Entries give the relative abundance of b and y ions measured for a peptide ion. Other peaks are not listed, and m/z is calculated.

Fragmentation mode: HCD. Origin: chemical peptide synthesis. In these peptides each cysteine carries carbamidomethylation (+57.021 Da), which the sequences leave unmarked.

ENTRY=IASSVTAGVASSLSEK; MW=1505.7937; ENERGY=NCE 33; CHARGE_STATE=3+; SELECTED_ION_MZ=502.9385
Ion m/z | Intensity | label
147.113 | 55.1 | y1
185.128 | 3.0 | b2
276.155 | 16.6 | y2
363.187 | 46.5 | y3
458.261 | 5.2 | b5
476.271 | 27.3 | y4
563.304 | 100.0 | y5
944.505 | 4.2 | b11

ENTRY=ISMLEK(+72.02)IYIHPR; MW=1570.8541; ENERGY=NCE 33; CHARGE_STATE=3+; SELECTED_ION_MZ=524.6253
Ion m/z | Intensity | label
175.119 | 58.3 | y1
201.123 | 29.2 | b2
205.119 | 8.7 | y3++
272.172 | 73.5 | y2
343.193 | 7.4 | y5++
409.231 | 56.6 | y3
522.315 | 54.1 | y4
685.378 | 100.0 | y5
686.376 | 43.7 | y10++
798.462 | 39.9 | y6
998.578 | 17.4 | y7

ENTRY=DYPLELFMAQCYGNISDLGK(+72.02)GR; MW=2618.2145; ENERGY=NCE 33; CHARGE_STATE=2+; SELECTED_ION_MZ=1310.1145
Ion m/z | Intensity | label
175.119 | 30.1 | y1
232.140 | 29.0 | y2
279.098 | 22.1 | b2
376.150 | 24.0 | b3
432.257 | 9.2 | y3
489.234 | 10.3 | b4
489.278 | 47.9 | y4
602.362 | 100.0 | y5
618.277 | 27.0 | b5
717.389 | 21.4 | y6
731.361 | 29.9 | b6
804.421 | 50.1 | y7
878.429 | 11.5 | b7
917.505 | 12.1 | y8
1031.548 | 10.5 | y9
1088.569 | 44.6 | y10
1251.633 | 32.7 | y11
1368.596 | 14.8 | b11

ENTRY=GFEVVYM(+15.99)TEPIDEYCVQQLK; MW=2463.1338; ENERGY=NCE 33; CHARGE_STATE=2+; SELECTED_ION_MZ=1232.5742
Ion m/z | Intensity | label
147.113 | 13.9 | y1
205.097 | 80.9 | b2
260.197 | 10.9 | y2
334.140 | 100.0 | b3
433.208 | 50.9 | b4
516.314 | 17.0 | y4
532.277 | 21.5 | b5
615.382 | 12.1 | y5

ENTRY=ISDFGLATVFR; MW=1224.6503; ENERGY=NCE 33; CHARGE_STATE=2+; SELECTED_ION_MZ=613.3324
Ion m/z | Intensity | label
175.119 | 12.8 | y1
201.123 | 23.0 | b2
316.150 | 24.6 | b3
322.187 | 10.9 | y2
421.256 | 8.1 | y3
520.240 | 7.0 | b5
522.303 | 22.5 | y4
593.341 | 59.7 | y5
633.324 | 1.3 | b6
704.361 | 2.1 | b7
706.425 | 27.6 | y6
763.446 | 100.0 | y7
910.515 | 56.6 | y8
1025.542 | 65.9 | y9
1112.573 | 82.6 | y10

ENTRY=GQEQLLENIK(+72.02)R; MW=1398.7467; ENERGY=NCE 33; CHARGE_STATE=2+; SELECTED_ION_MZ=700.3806
Ion m/z | Intensity | label
175.119 | 34.9 | y1
186.087 | 38.4 | b2
315.130 | 17.2 | b3
375.235 | 15.7 | y2
443.188 | 3.8 | b4
488.319 | 8.9 | y3
556.273 | 7.7 | b5
602.362 | 31.3 | y4
669.357 | 1.8 | b6
731.405 | 66.5 | y5
844.489 | 100.0 | y6
957.573 | 61.4 | y7
1085.631 | 31.6 | y8
1214.674 | 39.1 | y9

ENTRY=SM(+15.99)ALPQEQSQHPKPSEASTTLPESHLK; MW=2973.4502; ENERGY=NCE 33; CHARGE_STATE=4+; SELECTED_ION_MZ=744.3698
Ion m/z | Intensity | label
147.113 | 22.5 | y1
235.075 | 45.8 | b2
306.112 | 100.0 | b3
355.695 | 18.0 | y6++
419.196 | 15.2 | b4
484.288 | 7.4 | y4
710.383 | 95.8 | y6
748.883 | 5.6 | y14++
823.467 | 10.9 | y7
852.761 | 57.8 | y23+++
924.515 | 8.0 | y8
1112.595 | 5.8 | y10
1166.082 | 11.1 | y21++
1496.759 | 9.3 | y14